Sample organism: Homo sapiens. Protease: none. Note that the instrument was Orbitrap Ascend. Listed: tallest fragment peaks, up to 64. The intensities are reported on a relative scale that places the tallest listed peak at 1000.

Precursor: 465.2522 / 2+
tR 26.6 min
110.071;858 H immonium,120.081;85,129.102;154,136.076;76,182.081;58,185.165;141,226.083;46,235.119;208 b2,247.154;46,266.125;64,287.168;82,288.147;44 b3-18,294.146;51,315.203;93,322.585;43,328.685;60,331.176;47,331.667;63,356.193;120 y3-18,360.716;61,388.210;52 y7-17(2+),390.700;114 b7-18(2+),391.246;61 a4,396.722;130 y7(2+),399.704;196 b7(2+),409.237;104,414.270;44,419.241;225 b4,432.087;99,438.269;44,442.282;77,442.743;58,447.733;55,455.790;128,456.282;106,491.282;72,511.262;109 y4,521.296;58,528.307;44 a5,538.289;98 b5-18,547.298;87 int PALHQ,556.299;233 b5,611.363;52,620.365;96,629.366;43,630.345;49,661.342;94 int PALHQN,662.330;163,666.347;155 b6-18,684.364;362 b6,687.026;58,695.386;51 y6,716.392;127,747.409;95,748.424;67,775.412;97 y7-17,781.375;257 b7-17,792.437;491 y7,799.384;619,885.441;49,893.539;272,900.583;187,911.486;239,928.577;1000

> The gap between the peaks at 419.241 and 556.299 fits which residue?
The peaks are 137.058 apart, matching histidine (H) with residue mass 137.059.

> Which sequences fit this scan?
HPALHQNL
Probability: 99%
Next best: none in contention

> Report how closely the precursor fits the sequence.
That is an error of +2.1 ppm, since the calculated m/z is 465.2512.

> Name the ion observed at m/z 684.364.
The ion at m/z 684.364 is b6, corresponding to the first 6 residues (HPALHQ), charge 1+.